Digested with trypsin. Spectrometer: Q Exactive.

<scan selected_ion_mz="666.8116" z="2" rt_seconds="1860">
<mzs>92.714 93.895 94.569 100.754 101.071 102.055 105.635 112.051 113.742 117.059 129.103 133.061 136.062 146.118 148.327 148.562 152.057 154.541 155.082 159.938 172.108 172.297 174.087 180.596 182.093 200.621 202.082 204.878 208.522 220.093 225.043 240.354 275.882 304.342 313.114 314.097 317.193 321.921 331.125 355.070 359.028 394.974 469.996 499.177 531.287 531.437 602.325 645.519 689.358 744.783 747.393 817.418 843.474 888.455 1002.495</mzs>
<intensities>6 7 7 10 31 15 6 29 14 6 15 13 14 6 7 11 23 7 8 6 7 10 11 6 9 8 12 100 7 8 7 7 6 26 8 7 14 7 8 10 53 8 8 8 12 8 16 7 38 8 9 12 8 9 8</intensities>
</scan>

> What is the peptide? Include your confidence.
NSENAQSAVDAAR
Assignment confidence: near certain
Competing matches: none in contention

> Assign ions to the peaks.
Q immonium (101.071) | E immonium (102.055) | a2 (174.087) | b2 (202.082) | b3-H2O (313.114) | b3-NH3 (314.097) | y3 (317.193) | b3 (331.125) | b5-NH3 (499.177) | y5 (531.287) | y6 (602.325) | y7 (689.358) | y8 (817.418) | y9 (888.455) | y10 (1002.495)

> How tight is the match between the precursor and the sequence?
The m/z should be 666.8106 in theory, so the error is +1.6 ppm.